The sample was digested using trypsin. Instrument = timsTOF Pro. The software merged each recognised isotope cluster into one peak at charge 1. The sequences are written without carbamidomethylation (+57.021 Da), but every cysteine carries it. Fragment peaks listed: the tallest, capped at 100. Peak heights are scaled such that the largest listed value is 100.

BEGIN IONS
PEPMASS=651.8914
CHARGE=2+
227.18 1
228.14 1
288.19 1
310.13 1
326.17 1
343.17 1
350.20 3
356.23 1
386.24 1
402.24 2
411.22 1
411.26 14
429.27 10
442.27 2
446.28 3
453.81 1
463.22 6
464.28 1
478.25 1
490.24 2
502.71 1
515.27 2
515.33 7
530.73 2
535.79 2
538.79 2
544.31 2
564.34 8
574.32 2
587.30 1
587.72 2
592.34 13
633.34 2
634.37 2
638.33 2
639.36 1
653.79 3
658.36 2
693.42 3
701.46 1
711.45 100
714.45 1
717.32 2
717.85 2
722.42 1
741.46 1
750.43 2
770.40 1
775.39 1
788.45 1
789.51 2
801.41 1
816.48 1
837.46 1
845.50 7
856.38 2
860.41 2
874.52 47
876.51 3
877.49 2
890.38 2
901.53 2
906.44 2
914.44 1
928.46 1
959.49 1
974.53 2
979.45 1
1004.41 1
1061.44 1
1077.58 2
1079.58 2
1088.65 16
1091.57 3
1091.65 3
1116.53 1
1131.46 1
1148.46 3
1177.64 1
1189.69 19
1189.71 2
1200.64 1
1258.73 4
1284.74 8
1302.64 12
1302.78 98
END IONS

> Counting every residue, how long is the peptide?
A total of 10 residues.

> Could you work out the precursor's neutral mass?
1301.768 Da, obtained as 2 × (m/z − 1.00728).

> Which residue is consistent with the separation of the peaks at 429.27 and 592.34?
Between the peaks lies a gap of 163.07, matching tyrosine (Y), for which the residue mass is 163.06.

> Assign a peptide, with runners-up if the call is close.
ITK[hydroxyisobutyryl]YPVLINR - 0.90

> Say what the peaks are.
402.24 is y(3) | 515.33 is y(4) | 711.45 is y(6) | 356.23 is y(6)++ | 874.52 is y(7) | 1088.65 is y(8) | 1189.69 is y(9) | 429.27 is b(3) | 592.34 is b(4) | 788.45 is b(6) | 901.53 is b(7) | 411.26 is b(3)-H2O | 574.32 is b(4)-H2O | 442.27 is b(7)-H2O++ | 564.34 is a(4) | 1302.78 is prec | 228.14 is int. IN

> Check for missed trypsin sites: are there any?
Count: 0.

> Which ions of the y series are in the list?
y3, y4, y6, y7, y8 and y9.

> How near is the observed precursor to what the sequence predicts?
By calculation the m/z is 651.8926, which means an error of -1.9 ppm.

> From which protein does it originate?
Rho guanine nucleotide exchange factor 2 (Arhgef2, Q60875), residues 392 to 401.